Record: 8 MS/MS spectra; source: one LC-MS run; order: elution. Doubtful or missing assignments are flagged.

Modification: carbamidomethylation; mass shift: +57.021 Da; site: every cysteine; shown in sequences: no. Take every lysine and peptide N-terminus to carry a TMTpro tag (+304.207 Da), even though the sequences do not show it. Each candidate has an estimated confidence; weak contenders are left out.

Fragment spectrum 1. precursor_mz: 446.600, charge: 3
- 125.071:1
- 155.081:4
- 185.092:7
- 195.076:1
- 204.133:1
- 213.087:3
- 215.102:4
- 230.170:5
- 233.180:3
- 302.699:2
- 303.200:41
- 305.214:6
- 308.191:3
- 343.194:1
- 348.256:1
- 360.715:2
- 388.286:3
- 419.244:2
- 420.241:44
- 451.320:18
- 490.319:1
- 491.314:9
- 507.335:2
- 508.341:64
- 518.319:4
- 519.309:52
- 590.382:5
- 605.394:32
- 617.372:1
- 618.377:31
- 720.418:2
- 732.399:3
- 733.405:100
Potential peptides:
1) DVVDPGK | high
PTMs: only the fixed ones
Chemical formula: C47[13C]14H102N10[15N]4O18
Species: Homo sapiens
Measured neutral mass: 1336.778 Da
Residues the ladder does not order: none
Fragment ions: 451.320 (y1) | 508.341 (y2) | 605.394 (y3) | 303.200 (y3++) | 720.418 (y4) | 360.715 (y4++) | 420.241 (b1) | 519.309 (b2) | 618.377 (b3) | 733.405 (b4) | 491.314 (a2) | 590.382 (a3) | 155.081 (internal PG) | 185.092 (internal DP-CO) | 213.087 (internal DP) | 215.102 (internal VD) | 305.214 (intact tag)

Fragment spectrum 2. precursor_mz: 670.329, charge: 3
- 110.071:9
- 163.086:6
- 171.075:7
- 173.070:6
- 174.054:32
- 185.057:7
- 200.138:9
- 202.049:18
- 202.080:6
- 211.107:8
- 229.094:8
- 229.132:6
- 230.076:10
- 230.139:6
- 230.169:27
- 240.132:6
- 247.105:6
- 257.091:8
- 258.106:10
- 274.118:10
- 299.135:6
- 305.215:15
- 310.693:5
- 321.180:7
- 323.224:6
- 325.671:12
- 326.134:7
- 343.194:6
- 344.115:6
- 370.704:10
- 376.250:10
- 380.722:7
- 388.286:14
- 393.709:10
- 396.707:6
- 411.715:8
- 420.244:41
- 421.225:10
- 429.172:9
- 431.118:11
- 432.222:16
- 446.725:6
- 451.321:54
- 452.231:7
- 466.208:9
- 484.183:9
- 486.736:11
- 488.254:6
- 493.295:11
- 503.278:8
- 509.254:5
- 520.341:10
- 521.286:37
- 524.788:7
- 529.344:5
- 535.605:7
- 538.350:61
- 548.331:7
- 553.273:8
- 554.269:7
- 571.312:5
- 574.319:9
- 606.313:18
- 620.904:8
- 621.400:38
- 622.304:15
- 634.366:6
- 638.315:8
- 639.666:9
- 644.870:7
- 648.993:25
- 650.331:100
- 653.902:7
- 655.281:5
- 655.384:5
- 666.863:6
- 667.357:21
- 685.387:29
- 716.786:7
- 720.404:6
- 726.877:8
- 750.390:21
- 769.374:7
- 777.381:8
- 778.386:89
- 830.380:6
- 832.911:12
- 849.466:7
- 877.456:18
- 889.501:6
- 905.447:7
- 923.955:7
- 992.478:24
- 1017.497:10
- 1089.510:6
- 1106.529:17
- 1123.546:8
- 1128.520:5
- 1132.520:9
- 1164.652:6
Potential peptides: none found
Measured neutral mass: 2007.965 Da

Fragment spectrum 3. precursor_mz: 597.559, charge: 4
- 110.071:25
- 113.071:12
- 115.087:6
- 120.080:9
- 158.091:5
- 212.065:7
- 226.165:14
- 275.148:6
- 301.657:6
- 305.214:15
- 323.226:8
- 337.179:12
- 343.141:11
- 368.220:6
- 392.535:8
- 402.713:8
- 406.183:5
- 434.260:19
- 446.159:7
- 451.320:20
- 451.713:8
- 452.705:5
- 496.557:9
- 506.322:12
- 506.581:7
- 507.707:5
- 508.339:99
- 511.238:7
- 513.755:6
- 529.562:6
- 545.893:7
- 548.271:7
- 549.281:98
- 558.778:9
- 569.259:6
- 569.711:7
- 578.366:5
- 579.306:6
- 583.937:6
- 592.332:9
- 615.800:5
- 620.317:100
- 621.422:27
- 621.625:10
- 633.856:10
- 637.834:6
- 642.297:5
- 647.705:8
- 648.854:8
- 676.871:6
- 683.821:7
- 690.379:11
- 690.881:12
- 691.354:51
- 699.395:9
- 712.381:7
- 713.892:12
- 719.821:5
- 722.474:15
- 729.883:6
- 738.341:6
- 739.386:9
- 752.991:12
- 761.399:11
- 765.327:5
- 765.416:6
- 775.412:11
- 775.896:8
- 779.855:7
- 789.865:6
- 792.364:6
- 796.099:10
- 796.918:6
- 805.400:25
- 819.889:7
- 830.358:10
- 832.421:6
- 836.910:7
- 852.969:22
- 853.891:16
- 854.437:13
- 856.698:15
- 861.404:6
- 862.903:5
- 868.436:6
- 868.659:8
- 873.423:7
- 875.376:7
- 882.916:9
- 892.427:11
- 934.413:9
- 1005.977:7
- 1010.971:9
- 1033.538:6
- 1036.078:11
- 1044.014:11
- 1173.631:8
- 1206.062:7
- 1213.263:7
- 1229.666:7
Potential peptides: unknown
Measured neutral mass: 2386.207 Da

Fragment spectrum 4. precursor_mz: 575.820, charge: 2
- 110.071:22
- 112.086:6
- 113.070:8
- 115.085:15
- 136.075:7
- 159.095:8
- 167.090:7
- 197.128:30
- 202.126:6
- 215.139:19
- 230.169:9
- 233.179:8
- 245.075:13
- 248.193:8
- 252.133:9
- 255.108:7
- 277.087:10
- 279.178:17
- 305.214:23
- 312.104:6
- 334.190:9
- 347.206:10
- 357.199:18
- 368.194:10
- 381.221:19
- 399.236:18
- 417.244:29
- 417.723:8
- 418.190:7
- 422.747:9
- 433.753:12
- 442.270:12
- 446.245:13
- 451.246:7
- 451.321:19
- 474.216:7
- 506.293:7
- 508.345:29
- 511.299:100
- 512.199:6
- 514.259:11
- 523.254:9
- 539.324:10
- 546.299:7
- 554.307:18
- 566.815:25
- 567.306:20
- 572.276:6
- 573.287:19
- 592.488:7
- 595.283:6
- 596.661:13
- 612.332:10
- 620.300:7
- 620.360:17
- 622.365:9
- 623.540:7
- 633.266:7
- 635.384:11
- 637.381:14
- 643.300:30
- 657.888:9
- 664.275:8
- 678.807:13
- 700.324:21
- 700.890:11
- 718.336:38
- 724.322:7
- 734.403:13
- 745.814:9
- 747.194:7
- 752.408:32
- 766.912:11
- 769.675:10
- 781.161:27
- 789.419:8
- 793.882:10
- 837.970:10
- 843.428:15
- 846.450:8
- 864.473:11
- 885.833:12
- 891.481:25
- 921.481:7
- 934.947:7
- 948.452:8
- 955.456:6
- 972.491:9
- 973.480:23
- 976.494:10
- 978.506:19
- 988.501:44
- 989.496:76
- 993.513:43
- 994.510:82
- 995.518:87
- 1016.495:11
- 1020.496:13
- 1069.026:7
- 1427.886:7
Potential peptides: not identified
Measured neutral mass: 1149.625 Da

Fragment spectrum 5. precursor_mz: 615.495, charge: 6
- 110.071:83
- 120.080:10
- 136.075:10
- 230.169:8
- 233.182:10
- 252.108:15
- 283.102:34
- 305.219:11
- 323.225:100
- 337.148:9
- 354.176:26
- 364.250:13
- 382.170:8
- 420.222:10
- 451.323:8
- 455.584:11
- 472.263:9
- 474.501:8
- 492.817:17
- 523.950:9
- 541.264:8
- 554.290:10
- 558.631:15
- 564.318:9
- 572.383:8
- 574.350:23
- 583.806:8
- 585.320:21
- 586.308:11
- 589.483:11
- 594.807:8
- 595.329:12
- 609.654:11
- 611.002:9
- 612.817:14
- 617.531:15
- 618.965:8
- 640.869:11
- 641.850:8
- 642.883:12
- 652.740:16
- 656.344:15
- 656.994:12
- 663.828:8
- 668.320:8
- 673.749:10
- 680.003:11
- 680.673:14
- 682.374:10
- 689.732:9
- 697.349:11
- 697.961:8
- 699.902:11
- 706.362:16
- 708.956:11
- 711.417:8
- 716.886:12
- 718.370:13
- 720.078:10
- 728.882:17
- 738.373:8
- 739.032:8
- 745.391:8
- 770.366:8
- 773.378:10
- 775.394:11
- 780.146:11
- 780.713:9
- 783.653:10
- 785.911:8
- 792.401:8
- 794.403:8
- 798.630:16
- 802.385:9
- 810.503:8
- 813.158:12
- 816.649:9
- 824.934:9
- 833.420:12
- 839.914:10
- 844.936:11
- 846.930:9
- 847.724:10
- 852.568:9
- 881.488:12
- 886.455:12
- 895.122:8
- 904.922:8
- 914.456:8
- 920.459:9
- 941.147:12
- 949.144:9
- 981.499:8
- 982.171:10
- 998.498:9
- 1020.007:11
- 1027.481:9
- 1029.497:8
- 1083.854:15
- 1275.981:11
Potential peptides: no peptide assigned
Measured neutral mass: 3686.926 Da

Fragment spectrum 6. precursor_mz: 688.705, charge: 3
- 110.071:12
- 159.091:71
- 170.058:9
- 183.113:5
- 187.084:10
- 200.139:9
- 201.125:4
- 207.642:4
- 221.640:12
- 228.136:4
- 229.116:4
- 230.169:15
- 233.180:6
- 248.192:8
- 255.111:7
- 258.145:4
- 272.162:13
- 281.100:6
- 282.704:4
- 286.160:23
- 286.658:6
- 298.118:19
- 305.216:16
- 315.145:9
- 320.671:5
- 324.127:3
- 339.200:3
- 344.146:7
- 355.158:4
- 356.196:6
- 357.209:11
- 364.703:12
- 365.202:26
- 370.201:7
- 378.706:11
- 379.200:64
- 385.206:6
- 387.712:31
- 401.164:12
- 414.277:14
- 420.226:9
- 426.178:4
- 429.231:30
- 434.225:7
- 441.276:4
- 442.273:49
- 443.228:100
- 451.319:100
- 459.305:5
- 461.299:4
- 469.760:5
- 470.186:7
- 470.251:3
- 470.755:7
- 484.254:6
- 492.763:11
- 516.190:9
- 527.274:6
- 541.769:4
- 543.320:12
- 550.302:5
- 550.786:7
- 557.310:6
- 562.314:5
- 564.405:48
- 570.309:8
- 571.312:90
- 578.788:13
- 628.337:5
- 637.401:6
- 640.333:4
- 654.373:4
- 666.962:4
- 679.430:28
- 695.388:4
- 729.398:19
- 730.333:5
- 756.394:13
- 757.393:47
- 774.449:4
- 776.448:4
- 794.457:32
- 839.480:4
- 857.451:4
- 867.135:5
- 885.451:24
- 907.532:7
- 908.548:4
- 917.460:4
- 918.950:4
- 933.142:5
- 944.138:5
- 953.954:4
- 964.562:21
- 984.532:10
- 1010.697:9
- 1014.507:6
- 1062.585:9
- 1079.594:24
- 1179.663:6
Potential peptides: unidentified
Measured neutral mass: 2063.093 Da

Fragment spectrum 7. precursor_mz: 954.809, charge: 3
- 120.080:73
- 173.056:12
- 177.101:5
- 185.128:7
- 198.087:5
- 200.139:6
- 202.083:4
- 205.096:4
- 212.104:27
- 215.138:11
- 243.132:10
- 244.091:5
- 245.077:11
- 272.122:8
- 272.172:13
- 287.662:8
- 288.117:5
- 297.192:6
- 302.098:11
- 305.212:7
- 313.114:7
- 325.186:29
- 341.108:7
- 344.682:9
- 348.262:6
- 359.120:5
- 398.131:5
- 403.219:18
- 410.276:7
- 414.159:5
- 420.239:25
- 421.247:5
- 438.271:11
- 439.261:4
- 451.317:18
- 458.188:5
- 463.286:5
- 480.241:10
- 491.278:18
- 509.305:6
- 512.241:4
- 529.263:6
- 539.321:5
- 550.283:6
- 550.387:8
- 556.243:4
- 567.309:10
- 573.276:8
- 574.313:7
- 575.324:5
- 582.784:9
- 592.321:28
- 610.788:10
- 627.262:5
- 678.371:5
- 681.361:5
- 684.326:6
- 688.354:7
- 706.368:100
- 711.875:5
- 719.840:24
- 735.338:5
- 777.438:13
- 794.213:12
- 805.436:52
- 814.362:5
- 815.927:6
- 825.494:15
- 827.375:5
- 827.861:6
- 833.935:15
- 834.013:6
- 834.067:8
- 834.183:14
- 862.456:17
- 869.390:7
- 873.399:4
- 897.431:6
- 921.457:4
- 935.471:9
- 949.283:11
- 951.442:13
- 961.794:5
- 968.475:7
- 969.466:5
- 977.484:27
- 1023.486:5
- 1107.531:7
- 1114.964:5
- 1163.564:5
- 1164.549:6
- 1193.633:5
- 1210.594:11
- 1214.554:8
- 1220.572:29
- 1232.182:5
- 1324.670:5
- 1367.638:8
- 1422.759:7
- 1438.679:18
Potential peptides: unassigned
Measured neutral mass: 2861.405 Da

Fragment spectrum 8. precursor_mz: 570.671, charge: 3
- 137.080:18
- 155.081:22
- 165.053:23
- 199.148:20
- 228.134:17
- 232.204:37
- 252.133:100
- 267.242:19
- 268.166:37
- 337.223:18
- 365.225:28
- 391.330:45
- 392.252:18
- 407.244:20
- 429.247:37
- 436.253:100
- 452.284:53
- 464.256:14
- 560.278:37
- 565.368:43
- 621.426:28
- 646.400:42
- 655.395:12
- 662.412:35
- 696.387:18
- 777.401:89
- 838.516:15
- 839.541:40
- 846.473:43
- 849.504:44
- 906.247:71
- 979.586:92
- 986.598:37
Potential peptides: none found
Measured neutral mass: 1708.991 Da

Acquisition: Material from Homo sapiens was analysed. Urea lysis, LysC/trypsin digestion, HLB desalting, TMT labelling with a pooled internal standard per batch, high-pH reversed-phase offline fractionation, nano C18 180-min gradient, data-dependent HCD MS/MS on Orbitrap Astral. Sample details: run type: fraction series; material: spinal cord tissue; extract: high-pH reversed-phase peptide fraction; fraction: 62. Cleavage enzyme: trypsin. Instrument: Orbitrap Astral (fragmentation by HCD).